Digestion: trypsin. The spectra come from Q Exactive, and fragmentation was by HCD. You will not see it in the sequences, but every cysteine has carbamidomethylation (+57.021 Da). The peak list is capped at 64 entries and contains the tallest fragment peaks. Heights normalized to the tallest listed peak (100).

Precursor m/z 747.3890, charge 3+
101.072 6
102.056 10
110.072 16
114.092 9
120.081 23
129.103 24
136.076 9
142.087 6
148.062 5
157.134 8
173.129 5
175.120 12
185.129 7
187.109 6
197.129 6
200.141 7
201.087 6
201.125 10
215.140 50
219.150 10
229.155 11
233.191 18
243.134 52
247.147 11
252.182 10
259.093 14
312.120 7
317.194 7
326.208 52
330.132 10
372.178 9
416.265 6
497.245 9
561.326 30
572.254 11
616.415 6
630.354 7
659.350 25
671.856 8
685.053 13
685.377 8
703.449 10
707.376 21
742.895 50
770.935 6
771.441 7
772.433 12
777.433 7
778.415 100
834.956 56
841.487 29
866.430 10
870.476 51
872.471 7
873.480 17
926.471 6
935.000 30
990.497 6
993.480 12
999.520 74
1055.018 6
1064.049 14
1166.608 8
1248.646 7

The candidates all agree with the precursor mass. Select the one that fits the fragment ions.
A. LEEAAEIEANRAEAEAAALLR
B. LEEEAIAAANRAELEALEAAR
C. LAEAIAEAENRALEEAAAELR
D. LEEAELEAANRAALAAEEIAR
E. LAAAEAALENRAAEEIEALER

Candidate B.

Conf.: 99%
Matched peaks: {"102.056": "immonium E", "157.134": "internal AI-CO", "175.120": "y1", "185.129": "internal AI", "201.087": "internal EA", "215.140": "a2", "243.134": "b2", "259.093": "internal EE", "312.120": "internal EEA-H2O", "317.194": "y3", "330.132": "internal EEA", "372.178": "b3", "572.254": "b5", "630.354": "y6", "671.856": "y12 2+", "707.376": "y13 2+", "742.895": "y14 2+", "778.415": "y15 2+", "834.956": "y16 2+", "870.476": "y17 2+", "935.000": "y18 2+", "999.520": "y19 2+", "1064.049": "y20 2+"}